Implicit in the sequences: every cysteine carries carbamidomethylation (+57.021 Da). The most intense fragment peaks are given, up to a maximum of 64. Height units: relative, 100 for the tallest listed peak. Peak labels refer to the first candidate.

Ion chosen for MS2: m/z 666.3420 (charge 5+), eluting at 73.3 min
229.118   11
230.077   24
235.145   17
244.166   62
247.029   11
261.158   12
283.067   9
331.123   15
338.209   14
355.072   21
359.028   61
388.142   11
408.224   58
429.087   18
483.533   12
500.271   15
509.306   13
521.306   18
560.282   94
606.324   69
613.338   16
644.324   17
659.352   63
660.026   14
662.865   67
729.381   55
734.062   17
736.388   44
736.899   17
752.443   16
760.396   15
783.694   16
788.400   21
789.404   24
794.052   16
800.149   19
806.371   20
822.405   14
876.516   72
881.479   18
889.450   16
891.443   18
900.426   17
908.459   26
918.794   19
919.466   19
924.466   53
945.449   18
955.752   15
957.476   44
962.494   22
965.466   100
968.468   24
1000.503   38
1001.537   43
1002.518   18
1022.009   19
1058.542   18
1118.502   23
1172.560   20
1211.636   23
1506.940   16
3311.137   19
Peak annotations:
mz,ion
244.166,y(2)
331.123,internal NTD
500.271,internal KEEL
606.324,y(11) 2+
662.865,y(12) 2+
752.443,y(7)
881.479,y(8)
924.466,y(25) 3+
965.466,y(17) 2+
1000.503,y(27) 3+
1022.009,y(18) 2+
1211.636,y(11)
Possible peptides:
- INTDITGAKEELLDDNNFISDKESGVHKPK (prob. 0.90)
Mods: none | Molecular formula: C143H231N39O52 | Theoretical neutral mass: 3326.6630 Da | Bonds covered: 9 of 29 | Protein match: Zinc finger protein 644 (ZNF644, Q9H582) | Location: 31-60

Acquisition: Biological source: Homo sapiens. Sample details: method: label-free. The enzyme used for digestion was trypsin. The spectra were recorded with HCD fragmentation.